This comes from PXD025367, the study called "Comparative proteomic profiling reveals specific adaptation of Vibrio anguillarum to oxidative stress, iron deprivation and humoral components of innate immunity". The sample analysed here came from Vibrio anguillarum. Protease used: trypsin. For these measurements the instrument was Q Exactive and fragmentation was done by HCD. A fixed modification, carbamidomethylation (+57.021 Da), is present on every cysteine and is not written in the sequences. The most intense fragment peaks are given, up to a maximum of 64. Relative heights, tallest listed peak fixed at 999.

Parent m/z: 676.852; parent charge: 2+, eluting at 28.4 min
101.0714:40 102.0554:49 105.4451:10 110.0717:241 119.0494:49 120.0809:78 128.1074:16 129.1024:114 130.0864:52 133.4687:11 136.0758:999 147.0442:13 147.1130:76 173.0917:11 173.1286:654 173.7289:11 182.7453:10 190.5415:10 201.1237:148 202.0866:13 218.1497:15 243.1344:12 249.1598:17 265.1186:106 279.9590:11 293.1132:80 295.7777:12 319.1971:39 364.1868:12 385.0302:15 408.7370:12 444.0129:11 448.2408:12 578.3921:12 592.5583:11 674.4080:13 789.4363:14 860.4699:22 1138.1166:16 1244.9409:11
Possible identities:
1) SLYEADLLETAK: 0.99
Molecular formula: C60H97N13O22
Bonds covered: 9 of 11
From protein: Phosphoglycerate kinase (pgk, A0ABD4QZ19)
Position in protein: 232-243
Organism: Vibrio anguillarum
Observed mass: 1351.689 Da
Residues whose order the peaks leave open: S1-L2
Matched peaks: 102.0554 (imm E) | 129.1024 (y1-H2O+) | 130.0864 (y1-NH3+) | 136.0758 (imm Y) | 147.1130 (y1+) | 173.0917 (TA internal) | 173.1286 (a2+) | 201.1237 (b2+) | 218.1497 (y2+) | 243.1344 (LE internal) | 265.1186 (YE-CO internal) | 293.1132 (YE internal) | 319.1971 (y3+) | 364.1868 (b3+) | 448.2408 (y4+) | 674.4080 (y6+) | 789.4363 (y7+) | 860.4699 (y8+)